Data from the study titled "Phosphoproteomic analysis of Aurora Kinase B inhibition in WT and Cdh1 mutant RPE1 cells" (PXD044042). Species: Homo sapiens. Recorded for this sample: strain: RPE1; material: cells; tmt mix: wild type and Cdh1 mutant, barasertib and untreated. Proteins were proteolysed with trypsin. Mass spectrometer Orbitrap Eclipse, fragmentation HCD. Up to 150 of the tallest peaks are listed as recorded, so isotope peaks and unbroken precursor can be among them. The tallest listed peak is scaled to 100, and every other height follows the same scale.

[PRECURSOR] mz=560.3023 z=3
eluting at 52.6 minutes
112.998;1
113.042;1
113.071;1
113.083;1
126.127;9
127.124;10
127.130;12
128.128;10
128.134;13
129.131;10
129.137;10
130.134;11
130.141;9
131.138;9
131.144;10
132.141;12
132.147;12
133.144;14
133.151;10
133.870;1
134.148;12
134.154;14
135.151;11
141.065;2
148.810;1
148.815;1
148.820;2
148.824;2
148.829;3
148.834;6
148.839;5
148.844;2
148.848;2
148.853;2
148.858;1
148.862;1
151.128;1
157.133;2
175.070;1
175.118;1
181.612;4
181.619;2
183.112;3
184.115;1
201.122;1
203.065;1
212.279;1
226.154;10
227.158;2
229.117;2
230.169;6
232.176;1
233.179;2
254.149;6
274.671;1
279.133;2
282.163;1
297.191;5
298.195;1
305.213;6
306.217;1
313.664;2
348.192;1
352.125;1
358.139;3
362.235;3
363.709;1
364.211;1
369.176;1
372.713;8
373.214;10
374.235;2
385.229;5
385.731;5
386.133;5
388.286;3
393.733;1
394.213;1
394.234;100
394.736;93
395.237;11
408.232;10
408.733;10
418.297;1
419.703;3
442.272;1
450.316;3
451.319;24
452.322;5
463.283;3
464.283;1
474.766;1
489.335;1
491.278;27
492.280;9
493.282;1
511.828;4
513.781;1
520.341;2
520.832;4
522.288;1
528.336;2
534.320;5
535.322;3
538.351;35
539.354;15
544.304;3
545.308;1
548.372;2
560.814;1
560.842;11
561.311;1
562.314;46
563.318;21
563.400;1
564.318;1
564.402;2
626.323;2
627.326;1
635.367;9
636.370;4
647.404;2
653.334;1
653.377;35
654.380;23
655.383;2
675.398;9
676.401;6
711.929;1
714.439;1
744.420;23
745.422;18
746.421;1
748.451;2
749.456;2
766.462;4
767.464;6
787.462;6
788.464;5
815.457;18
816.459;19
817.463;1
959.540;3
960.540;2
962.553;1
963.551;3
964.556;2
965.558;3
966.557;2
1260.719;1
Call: (+304.21)-GEALS(+79.97)ALDSK(+304.21)
Posterior probability: 0.99
Other possibilities: none in contention
Modifications: a TMTpro tag on the N-terminus, phosphorylation on S5 and a TMTpro tag on K10
Calculated mass: 1677.8836 Da
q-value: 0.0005
Protein: Vesicle-trafficking protein SEC22b (SEC22B, O75396)
Location: 160-169
Fragment assignments: 126.127 = tag reporter; 127.124 = tag reporter; 127.130 = tag reporter; 128.128 = tag reporter; 128.134 = tag reporter; 129.131 = tag reporter; 129.137 = tag reporter; 130.134 = tag reporter; 130.141 = tag reporter; 131.138 = tag reporter; 131.144 = tag reporter; 132.141 = tag reporter; 132.147 = tag reporter; 133.144 = tag reporter; 133.151 = tag reporter; 134.148 = tag reporter; 134.154 = tag reporter; 135.151 = tag reporter; 175.070 = int DS-CO; 201.122 = int LD-CO; 203.065 = int DS; 229.117 = int LD; 305.213 = intact tag; 306.217 = intact tag isotope; 352.125 = int ALS(+79.97); 362.235 = b1; 451.319 = y1; 452.322 = y1 isotope; 463.283 = a2; 464.283 = a2 isotope; 491.278 = b2; 492.280 = b2 isotope; 493.282 = b2 2nd isotope; 520.341 = y2-H2O; 534.320 = a3; 535.322 = a3 isotope; 538.351 = y2; 539.354 = y2 isotope; 544.304 = b3-H2O; 545.308 = b3-H2O isotope; 562.314 = b3; 563.318 = b3 isotope; 564.318 = b3 2nd isotope; 635.367 = y3-H2O; 636.370 = y3-H2O isotope; 647.404 = a4; 653.377 = y3; 654.380 = y3 isotope; 655.383 = y3 2nd isotope; 675.398 = b4; 676.401 = b4 isotope; 744.420 = b5-H3PO4; 745.422 = b5-H3PO4 isotope; 746.421 = b5-H3PO4 2nd isotope; 748.451 = y4-H2O; 766.462 = y4; 815.457 = b6-H3PO4; 816.459 = b6-H3PO4 isotope; 817.463 = b6-H3PO4 2nd isotope